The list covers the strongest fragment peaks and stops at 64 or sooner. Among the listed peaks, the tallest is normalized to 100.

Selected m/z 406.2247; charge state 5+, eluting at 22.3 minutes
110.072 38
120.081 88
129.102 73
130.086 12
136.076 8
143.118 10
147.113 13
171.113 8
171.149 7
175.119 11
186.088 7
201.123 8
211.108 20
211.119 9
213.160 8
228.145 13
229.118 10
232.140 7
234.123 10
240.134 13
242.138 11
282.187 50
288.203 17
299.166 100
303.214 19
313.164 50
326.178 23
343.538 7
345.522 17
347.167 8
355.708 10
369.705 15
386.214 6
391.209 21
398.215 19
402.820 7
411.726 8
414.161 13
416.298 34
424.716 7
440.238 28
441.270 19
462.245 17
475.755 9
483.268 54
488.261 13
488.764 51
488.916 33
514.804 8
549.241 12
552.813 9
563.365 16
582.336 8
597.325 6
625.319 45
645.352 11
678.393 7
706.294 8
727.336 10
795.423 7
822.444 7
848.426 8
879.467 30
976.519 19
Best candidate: ARYPHLGQKPGGSDFLRK - confident, 99%
Calculated mass: 2026.0861 Da; Mass error: +0.5 ppm; Intensity explained: 67%; Source protein: cAMP-regulated phosphoprotein 19 (ARPP19, P56211); Protein's organism: Homo sapiens; Residues the ladder does not order: A1-R2, G12-S13
Annotated peaks: immonium H = 110.072, immonium F = 120.081, y1-H2O = 129.102, y1-NH3 = 130.086, immonium Y = 136.076, int LG-CO = 143.118, y1 = 147.113, int LG = 171.113, int GQ = 186.088, b2-NH3 = 211.119, b2 = 228.145, y4^2+ = 282.187, y2 = 303.214, b5^2+ = 313.164, y9^3+ = 326.178, b6^2+ = 369.705, b3 = 391.209, b7^2+ = 398.215, prec-NH3^5+ = 402.820, y7^2+ = 411.726, int PGGSD = 414.161, y3 = 416.298, y8^2+ = 440.238, b8^2+ = 462.245, b4 = 488.261, y9^2+ = 488.764, b14^3+ = 488.916, y10^2+ = 552.813, y4 = 563.365, a5 = 597.325, b5 = 625.319, y12^2+ = 645.352, y5 = 678.393, b7 = 795.423, y7 = 822.444, y8 = 879.467, y9 = 976.519

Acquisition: The sample is from Homo sapiens. Experimental condition: material: right atrium biopsy; clinical group: mitral valve regurgitation; fraction: 7. Proteins were subjected to digestion with trypsin. Run on Q Exactive, fragmented with HCD.